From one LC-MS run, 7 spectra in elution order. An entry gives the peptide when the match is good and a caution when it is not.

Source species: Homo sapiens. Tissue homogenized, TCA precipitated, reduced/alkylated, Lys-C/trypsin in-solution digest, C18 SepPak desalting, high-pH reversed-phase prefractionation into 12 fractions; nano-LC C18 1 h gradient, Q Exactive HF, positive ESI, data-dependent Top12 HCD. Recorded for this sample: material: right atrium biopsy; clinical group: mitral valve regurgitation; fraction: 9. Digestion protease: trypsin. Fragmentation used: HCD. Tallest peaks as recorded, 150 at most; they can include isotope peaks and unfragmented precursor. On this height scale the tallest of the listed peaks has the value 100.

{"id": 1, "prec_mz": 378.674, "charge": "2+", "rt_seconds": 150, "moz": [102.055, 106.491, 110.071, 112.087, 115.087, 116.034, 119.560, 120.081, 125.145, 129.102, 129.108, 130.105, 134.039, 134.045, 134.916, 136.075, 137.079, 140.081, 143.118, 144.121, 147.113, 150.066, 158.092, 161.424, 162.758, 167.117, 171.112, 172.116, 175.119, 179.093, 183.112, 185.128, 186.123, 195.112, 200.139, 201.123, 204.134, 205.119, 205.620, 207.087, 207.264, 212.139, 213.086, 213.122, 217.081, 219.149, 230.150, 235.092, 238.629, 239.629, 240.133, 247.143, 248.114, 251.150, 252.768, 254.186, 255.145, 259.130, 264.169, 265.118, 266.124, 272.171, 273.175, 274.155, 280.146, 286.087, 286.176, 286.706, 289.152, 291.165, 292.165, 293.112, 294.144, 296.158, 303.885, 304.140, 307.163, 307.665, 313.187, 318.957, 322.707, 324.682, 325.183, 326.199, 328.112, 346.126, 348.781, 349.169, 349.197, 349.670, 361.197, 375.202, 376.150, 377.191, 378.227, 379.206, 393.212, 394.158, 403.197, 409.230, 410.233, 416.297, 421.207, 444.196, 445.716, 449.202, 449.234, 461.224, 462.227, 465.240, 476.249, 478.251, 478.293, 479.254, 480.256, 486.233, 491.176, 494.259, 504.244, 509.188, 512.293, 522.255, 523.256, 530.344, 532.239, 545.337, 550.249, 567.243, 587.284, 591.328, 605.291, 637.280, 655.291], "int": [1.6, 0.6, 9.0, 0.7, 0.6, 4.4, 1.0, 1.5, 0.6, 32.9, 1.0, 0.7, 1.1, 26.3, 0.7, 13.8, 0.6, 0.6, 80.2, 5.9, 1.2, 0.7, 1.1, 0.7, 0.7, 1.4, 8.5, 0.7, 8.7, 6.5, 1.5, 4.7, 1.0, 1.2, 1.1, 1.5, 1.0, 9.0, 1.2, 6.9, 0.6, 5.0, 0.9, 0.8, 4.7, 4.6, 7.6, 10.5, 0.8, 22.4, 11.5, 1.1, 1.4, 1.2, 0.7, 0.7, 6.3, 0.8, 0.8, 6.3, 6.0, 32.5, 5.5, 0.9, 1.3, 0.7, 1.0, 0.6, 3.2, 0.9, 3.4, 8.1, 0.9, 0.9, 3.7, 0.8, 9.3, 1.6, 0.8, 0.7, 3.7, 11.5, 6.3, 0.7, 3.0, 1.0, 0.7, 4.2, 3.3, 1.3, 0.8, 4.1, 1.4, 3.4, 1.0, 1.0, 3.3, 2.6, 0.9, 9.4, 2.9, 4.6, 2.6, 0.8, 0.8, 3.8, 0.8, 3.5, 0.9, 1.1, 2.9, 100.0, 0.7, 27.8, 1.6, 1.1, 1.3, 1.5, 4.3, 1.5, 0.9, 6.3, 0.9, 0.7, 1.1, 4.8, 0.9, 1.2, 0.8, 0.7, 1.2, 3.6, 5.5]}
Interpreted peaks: -
Peptide call: no confident match

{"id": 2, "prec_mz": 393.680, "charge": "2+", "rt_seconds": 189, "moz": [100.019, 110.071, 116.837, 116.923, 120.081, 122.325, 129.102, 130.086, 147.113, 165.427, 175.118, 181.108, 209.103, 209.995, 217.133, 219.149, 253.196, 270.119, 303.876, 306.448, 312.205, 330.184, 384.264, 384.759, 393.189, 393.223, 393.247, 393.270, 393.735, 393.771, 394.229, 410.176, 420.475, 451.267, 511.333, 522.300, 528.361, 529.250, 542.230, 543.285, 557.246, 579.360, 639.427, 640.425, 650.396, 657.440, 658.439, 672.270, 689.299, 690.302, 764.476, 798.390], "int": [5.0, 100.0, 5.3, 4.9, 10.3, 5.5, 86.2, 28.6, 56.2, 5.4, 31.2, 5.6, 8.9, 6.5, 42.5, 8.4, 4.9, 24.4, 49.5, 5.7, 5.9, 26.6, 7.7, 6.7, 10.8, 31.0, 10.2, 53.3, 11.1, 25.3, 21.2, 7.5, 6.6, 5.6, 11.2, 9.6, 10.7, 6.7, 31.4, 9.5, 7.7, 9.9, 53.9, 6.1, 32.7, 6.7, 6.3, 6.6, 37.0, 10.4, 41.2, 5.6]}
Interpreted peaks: -
Peptide call: none found

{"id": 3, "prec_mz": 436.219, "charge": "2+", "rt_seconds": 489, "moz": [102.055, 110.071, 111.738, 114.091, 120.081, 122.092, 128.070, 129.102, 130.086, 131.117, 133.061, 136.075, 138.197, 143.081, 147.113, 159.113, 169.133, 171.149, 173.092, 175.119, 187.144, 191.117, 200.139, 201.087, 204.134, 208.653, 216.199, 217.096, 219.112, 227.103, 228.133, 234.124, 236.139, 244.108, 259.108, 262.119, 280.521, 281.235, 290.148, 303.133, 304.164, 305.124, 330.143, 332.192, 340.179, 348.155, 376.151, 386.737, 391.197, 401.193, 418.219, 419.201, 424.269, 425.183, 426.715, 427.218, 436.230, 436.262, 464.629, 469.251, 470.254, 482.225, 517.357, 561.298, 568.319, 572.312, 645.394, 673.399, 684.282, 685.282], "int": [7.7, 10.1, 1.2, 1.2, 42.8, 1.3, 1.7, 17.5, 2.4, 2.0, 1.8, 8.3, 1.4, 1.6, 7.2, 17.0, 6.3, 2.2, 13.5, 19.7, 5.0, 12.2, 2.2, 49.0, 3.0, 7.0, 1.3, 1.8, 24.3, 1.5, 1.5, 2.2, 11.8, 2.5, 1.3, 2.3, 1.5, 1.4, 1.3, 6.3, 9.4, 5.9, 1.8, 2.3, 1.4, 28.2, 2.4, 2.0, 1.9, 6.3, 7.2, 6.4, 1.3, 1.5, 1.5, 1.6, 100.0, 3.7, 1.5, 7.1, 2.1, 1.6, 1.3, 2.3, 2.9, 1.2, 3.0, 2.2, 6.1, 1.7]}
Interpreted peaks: -
Peptide call: unassigned

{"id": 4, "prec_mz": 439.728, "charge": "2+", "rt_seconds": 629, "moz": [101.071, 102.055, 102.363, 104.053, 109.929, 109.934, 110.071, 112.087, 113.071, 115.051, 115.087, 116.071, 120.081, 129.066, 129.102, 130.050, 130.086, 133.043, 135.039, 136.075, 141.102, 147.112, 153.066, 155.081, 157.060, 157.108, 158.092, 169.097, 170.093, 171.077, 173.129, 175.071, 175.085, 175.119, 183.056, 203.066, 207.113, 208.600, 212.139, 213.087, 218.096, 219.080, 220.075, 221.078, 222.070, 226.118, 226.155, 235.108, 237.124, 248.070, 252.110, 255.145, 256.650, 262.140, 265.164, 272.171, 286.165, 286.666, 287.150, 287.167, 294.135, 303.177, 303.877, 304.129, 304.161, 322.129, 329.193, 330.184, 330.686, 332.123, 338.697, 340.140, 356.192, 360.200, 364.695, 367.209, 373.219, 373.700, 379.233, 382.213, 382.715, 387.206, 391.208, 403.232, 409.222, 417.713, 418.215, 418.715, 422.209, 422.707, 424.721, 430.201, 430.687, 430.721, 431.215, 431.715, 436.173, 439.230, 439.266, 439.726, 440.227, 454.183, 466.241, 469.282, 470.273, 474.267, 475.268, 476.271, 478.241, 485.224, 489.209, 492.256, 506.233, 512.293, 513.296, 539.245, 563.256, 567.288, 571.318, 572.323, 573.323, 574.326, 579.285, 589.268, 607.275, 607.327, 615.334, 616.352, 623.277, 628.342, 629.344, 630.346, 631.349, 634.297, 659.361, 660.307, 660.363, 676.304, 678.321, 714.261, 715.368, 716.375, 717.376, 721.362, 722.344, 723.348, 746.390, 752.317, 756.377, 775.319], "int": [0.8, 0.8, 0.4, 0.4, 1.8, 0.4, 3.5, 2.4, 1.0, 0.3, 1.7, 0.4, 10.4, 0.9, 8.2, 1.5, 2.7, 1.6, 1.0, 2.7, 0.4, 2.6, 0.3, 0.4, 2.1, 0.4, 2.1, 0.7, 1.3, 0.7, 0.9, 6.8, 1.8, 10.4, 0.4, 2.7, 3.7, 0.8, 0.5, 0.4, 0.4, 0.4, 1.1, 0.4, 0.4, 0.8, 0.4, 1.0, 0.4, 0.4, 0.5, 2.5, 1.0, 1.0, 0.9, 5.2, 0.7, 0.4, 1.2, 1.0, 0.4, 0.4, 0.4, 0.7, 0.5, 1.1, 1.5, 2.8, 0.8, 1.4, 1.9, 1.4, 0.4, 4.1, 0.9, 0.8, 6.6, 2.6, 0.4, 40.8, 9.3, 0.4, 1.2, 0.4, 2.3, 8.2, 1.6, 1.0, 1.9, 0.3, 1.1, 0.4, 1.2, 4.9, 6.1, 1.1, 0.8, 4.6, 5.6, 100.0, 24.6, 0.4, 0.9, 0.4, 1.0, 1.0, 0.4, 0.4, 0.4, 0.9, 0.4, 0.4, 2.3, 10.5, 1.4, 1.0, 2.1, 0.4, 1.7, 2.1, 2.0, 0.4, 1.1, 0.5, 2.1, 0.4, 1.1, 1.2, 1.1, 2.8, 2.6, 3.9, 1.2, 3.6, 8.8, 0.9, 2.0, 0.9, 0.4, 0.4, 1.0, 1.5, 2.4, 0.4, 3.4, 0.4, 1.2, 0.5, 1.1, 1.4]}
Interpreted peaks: imm(R-NH3) 112.09; imm(F) 120.08; y1-H2O 157.11; y1-NH3 158.09; a2 175.07; y1 175.12; b2 203.07; int SF-CO 207.11; int SF 235.11; y2-NH3 255.15; y4-NH3^2 256.65; y4^2 265.16; y2 272.17; y5-NH3^2 330.18; y5-NH3^2 isotope 330.69; b3-H2O 332.12; y5^2 338.70; y3-NH3 356.19; y3 373.22; y6-NH3^2 373.70; y6^2 382.21; y6^2 isotope 382.72; int SFR 391.21; p-H2O^2 430.72; p-NH3^2 431.22; p-NH3^2 isotope 431.72; p^2 439.73; p^2 isotope 440.23; a4 478.24; b4-NH3 489.21; int SFRT 492.26; b4 506.23; y4-NH3 512.29; y4-NH3 isotope 513.30; b5-H2O 589.27; y5-NH3 659.36; y5-NH3 isotope 660.36; y6-NH3 746.39
Peptide call: DSFRTPR (confidence 95%)
Bonds covered: 6 of 6
Order not fixed by the main ion series: none
Looks chimeric with: C(+57.02)SGPGLER (2+, m/z 438.21): b2 248.07; y2 304.16; y4 474.27; y5 571.32; y6 628.34; y7 715.37

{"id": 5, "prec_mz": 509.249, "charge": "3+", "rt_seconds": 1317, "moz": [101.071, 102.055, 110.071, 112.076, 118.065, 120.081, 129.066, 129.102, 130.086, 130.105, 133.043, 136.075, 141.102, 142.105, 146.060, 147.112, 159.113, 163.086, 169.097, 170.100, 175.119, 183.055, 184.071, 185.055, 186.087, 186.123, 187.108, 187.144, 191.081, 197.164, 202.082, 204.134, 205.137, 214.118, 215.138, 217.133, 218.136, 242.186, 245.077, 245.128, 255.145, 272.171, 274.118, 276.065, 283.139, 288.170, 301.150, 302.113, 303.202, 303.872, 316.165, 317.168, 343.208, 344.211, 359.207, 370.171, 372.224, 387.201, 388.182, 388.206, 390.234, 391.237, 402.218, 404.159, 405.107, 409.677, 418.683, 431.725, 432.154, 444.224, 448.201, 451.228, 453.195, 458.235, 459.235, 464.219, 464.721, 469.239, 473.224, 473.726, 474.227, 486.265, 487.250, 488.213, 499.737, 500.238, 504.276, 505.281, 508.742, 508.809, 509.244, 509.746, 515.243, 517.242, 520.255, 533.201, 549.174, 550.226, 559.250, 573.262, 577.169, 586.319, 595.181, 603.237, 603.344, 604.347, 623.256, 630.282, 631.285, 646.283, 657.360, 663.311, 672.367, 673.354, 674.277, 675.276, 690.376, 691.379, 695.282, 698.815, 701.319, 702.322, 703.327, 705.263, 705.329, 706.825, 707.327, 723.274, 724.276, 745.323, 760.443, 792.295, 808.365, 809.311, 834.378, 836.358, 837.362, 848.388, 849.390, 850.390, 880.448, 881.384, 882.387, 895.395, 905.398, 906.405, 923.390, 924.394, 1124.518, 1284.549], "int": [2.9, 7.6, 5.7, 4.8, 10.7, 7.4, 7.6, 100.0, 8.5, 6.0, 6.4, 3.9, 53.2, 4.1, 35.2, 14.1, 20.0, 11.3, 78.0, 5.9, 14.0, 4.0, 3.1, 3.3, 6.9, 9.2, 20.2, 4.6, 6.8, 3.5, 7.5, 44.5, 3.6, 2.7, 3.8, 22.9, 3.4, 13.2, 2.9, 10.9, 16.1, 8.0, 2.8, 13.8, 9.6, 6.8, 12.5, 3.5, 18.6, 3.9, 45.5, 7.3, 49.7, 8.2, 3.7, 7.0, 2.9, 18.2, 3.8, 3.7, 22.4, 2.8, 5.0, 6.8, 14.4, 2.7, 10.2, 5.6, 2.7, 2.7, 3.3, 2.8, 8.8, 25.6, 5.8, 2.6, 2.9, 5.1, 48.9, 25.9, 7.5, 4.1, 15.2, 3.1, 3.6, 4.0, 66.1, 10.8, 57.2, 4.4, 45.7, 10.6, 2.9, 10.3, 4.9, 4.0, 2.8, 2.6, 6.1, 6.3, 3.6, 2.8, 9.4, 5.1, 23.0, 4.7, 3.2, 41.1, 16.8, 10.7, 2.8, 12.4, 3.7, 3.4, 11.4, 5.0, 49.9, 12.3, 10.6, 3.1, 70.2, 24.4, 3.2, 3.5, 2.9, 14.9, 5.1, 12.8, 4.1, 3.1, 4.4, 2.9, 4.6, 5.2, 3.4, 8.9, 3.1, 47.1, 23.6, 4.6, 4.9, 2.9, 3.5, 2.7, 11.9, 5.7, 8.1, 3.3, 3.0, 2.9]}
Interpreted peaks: -
Peptide call: unidentified

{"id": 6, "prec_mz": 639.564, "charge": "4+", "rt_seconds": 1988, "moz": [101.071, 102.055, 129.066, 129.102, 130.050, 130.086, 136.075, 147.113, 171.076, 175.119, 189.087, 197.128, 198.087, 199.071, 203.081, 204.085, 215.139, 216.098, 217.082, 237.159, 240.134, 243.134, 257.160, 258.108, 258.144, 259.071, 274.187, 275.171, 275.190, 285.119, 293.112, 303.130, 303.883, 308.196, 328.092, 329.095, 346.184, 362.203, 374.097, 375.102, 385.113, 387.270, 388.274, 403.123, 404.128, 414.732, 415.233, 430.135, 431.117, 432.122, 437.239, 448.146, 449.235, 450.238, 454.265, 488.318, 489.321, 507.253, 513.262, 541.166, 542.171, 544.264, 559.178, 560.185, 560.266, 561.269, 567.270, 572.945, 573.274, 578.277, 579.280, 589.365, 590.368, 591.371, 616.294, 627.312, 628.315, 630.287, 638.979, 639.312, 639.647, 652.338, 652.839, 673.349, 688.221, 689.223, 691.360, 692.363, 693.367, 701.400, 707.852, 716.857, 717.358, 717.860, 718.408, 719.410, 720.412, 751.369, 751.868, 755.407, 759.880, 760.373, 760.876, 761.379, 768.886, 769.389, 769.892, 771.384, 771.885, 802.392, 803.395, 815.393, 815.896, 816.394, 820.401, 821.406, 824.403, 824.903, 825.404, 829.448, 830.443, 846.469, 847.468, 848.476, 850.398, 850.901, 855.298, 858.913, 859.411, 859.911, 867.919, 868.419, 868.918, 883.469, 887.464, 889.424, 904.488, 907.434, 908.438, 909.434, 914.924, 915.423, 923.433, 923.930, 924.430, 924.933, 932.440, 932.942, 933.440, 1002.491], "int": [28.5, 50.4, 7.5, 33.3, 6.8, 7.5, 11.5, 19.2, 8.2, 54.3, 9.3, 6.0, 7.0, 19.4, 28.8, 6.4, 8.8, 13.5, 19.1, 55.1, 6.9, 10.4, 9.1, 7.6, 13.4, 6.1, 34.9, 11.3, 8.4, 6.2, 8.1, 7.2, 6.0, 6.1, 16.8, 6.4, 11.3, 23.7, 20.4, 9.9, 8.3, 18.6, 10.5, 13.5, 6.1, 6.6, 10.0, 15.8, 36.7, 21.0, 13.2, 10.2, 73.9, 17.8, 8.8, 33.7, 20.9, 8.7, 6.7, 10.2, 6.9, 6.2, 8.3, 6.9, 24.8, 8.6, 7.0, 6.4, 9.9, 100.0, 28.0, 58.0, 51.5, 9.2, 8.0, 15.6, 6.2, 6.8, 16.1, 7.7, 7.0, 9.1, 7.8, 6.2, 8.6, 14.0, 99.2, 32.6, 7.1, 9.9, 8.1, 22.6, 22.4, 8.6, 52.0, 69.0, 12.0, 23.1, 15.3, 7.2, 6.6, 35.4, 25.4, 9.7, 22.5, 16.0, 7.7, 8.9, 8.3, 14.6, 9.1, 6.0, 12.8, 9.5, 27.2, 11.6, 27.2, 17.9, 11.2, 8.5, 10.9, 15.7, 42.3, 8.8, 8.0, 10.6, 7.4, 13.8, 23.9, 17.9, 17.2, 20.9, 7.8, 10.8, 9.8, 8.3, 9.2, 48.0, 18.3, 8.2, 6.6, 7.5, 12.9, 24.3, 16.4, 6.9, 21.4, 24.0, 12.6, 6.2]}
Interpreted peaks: -
Peptide call: not identified

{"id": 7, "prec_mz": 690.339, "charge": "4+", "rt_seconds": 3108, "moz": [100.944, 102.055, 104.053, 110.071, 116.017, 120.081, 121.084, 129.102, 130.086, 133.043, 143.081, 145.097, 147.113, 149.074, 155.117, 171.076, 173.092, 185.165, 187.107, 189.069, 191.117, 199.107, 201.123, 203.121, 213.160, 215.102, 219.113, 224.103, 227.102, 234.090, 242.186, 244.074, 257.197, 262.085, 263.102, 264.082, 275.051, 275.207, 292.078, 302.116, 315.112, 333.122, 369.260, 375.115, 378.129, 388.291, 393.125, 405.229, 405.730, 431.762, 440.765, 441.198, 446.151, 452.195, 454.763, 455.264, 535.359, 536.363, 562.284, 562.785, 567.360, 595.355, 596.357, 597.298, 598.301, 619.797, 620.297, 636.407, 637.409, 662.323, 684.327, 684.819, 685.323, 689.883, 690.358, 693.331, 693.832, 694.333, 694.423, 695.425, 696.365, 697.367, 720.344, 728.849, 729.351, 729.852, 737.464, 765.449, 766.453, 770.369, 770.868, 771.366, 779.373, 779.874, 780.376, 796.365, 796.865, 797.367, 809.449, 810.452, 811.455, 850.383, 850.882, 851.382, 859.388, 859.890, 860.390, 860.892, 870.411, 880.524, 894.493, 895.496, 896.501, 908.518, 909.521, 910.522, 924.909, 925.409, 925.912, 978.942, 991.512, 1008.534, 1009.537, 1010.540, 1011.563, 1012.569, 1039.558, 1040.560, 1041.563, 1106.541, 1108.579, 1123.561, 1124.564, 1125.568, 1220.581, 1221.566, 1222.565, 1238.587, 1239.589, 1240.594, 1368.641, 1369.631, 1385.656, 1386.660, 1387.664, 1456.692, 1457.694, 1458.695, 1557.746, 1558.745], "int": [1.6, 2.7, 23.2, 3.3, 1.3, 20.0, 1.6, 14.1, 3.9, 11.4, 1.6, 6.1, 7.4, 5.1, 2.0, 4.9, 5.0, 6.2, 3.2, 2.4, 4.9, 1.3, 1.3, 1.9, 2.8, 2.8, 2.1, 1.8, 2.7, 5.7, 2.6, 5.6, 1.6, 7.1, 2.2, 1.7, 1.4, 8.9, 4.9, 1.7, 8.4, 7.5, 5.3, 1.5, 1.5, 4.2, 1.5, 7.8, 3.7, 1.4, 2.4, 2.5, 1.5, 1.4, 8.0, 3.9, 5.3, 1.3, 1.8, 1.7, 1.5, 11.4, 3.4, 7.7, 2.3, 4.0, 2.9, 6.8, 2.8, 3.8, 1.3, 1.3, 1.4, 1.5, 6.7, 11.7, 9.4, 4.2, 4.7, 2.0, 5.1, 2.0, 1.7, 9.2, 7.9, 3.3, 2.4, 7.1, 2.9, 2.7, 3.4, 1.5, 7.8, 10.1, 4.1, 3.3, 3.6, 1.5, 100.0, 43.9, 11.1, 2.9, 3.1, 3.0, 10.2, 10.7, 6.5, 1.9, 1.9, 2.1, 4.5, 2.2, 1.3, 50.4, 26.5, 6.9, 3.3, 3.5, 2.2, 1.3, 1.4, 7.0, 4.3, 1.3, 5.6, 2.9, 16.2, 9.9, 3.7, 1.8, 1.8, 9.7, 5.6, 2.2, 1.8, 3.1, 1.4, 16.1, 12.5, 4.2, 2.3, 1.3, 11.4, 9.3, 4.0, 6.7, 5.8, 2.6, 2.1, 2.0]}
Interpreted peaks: -
Peptide call: unassigned